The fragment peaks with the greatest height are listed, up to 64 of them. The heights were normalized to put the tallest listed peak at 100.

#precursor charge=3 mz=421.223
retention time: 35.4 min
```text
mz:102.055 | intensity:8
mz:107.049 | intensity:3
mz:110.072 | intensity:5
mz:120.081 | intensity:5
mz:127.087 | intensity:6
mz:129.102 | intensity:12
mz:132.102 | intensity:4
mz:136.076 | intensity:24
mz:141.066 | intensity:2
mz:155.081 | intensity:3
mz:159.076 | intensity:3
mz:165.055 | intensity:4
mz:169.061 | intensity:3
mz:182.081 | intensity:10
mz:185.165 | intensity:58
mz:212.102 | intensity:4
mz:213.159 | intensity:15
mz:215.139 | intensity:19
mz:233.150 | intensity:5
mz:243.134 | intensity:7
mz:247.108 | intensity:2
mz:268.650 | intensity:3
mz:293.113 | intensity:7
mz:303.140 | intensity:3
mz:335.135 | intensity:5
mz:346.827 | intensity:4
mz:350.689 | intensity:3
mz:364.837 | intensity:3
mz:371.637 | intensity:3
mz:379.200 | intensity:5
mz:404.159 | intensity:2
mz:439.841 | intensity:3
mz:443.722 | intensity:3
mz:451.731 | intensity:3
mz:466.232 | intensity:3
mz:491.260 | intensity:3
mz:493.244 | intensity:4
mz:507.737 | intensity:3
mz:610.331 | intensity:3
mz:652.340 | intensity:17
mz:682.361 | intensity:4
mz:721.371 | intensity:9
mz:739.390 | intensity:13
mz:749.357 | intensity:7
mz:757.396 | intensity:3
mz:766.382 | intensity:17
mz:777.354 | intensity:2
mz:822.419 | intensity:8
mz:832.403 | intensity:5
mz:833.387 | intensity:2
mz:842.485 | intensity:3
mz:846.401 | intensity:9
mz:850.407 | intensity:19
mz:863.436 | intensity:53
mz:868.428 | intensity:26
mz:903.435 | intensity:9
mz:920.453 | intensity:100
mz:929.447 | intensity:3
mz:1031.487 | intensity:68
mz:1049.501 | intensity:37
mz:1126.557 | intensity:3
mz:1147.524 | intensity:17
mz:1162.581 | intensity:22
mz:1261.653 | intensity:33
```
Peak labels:
- imm E, 102.055
- internal GP-CO, 127.087
- imm Y, 136.076
- internal GP, 155.081
- y1, 182.081
- a2, 185.165
- internal PN, 212.102
- b2, 213.159
- internal LE-CO, 215.139
- internal LE, 243.134
- y2-H2O, 293.113
- y8-H2O^2, 451.731
- y5, 652.340
- internal PNGRKE, 682.361
- y6-NH3, 749.357
- y6, 766.382
- y7-NH3, 846.401
- y7, 863.436
- y8-NH3, 903.435
- y8, 920.453
- y9-H2O, 1031.487
- y9, 1049.501
- y10, 1162.581
- p, 1261.653
Possible peptides:
* VLEGPNGRKEY (99%)
Monoisotopic mass: 1260.6463 Da | Intensity explained: 72% | Bonds covered: 7 of 10 | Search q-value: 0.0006 | Organism: Homo sapiens | Measured neutral mass: 1260.647 Da | Order not fixed by the main ion series: G7-E10

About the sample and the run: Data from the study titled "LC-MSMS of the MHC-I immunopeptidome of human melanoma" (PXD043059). Organism: Homo sapiens. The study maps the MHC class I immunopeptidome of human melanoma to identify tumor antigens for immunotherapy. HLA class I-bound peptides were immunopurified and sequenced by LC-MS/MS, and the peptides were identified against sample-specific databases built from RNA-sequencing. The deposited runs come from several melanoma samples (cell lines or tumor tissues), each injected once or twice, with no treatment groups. Recorded for this sample: extract: MHC class I immunoprecipitated peptides. A protease was not used on the sample before the peptides were measured. Which instrument? orbitrap.